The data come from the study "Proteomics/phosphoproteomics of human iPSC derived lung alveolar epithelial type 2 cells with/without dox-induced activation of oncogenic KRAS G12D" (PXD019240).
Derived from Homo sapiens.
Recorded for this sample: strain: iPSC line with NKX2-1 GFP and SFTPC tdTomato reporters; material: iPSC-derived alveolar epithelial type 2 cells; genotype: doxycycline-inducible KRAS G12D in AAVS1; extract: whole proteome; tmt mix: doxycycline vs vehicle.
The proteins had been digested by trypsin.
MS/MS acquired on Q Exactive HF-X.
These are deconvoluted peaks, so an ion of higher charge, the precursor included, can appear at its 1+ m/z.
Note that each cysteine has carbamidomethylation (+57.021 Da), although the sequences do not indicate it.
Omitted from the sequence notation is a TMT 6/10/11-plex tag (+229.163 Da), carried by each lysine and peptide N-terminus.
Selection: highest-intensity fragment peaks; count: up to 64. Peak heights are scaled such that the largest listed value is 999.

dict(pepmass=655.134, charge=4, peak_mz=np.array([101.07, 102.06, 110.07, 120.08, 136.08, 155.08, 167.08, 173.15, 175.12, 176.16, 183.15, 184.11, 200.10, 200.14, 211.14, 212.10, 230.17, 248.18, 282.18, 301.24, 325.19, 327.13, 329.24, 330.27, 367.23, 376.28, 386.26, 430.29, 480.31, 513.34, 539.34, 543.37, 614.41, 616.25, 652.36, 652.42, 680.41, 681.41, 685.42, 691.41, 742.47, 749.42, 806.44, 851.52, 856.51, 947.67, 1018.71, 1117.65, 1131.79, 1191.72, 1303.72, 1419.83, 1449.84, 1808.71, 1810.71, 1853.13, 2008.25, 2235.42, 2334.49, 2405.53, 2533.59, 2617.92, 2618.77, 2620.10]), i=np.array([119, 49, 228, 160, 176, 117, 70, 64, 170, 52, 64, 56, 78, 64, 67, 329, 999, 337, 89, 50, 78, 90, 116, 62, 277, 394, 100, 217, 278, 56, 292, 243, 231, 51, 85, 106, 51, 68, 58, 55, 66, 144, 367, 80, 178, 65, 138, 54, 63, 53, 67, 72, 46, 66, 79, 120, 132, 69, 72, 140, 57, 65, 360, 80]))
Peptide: HLPNDPM[+15.9949]FKLVAQLYK
Estimated probability: 0.99
Other contenders: none found
Elemental formula: C114[13C]12H200N25[15N]3O29S
Monoisotopic mass: 2616.5070 Da
Explained intensity: 44%
Measured neutral mass: 2616.507 Da
Ions assigned: 101.07 = immonium Q, 110.07 = immonium H, 120.08 = immonium F, 136.08 = immonium Y, 230.17 = intact tag, 325.19 = internal LPN, 327.13 = internal PND, 367.23 = b1, 376.28 = y1, 480.31 = b2, 539.34 = y2, 652.42 = y3, 691.41 = b4, 749.42 = internal PM[+15.9949]FK, 806.44 = b5, 851.52 = y5, 1117.65 = y15-NH3^2